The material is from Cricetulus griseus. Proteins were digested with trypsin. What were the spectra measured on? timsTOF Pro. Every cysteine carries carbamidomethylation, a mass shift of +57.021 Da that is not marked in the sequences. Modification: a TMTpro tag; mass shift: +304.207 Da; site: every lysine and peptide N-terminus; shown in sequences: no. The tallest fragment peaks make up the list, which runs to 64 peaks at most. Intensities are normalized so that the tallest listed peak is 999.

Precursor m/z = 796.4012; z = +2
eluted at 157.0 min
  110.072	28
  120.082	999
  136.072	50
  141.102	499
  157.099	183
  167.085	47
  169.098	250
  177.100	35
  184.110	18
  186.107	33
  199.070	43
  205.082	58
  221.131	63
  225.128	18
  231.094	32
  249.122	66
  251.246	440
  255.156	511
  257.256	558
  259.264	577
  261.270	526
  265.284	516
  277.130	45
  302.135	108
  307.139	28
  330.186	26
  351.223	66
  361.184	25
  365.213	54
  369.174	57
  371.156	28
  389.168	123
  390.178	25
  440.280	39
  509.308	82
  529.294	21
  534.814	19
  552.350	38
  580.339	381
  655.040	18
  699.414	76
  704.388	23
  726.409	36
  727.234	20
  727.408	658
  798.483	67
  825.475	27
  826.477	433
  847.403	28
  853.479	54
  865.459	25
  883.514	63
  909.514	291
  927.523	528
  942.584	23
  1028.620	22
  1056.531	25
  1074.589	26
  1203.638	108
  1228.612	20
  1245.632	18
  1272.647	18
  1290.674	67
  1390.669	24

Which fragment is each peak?
imm(F) = 120.082, int PA-CO = 141.102, int PA = 169.098, y2 = 205.082, int TF = 249.122, y3 = 302.135, y4-H2O = 371.156, y4 = 389.168, b2 = 509.308, a3 = 552.350, b3 = 580.339, a4 = 699.414, b4 = 727.408, a5 = 798.483, b5 = 826.477, b6-H2O = 909.514, b6 = 927.523, b7 = 1074.589, b8 = 1203.638, b9-H2O = 1272.647, b9 = 1290.674

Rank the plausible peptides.
#1 GFAFVTFESPAD: confident

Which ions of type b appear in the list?
b2, b3, b4, b5, b6, b7, b8 and b9.

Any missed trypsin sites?
None present.